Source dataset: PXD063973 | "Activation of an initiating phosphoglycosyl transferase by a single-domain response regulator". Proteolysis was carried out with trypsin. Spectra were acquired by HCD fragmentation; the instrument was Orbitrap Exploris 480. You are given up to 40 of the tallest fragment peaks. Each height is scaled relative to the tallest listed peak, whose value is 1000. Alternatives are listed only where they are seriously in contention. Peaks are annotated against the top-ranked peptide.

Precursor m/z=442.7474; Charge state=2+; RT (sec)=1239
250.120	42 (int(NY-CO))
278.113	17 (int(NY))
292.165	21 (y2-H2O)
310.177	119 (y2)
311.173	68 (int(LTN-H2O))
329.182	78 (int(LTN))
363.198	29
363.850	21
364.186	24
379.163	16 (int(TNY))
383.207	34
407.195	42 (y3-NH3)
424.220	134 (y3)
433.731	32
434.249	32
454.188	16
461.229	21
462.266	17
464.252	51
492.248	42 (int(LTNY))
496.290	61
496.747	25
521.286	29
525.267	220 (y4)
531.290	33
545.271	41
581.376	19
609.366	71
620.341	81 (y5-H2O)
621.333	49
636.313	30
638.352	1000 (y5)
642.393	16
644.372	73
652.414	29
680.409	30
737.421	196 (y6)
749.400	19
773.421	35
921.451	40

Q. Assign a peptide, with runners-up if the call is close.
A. FVLTNYK
Assignment confidence: 0.99
Runners-up: none in contention

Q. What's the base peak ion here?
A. Assignment for m/z 638.352: y5, i.e. the last 5 residues (LTNYK), charge 1+.

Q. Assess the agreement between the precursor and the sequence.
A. Theory gives m/z 442.7475; the error is then -0.1 ppm.

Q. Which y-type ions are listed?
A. y2, y3, y4, y5 and y6.

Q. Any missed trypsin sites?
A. Missed sites: 0.